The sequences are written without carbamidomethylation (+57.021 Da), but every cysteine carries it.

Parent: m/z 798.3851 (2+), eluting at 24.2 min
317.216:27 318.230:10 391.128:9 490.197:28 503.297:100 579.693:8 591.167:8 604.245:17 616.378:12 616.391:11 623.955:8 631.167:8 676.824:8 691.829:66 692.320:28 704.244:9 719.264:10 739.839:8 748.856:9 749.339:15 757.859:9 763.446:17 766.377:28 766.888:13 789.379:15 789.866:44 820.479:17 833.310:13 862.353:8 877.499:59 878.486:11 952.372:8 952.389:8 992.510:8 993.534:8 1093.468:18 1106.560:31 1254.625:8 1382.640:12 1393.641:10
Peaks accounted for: y3 = 317.22; y4 = 503.30; y5 = 616.38; y6 = 763.45; y7 = 820.48; y8 = 877.50; y9 = 992.51; y10 = 1106.56; y12 = 1382.64; y12^2 = 691.83; y13^2 = 748.86; b4 = 490.20; b5 = 604.25; b6 = 719.26; b8 = 833.31; b10 = 1093.47; y13-H2O^2 = 739.84; parent-CH4SO^2 = 766.38; parent-H2O^2 = 789.38; parent-NH3^2 = 789.87; internal NEM[+15.9949] = 391.13
Hits:
1. VNEM[+15.9949]NDGGFIWLGK, 0.99
PTMs: oxidation on M4; Monoisotopic mass: 1594.7450 Da; Explained intensity: 74%; Backbone bonds with an ion: 10 of 13; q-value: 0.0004; Observed mass: 1594.756 Da

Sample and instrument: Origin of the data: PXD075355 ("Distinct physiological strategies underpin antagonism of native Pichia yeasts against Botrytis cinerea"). Species in the dataset: Pichia kudriavzevii and Pichia kluyveri. Sample details: material: cells from culture; treatment: mono-culture. Enzymatic digestion was performed using trypsin. Mass spectrometer: timsTOF Pro.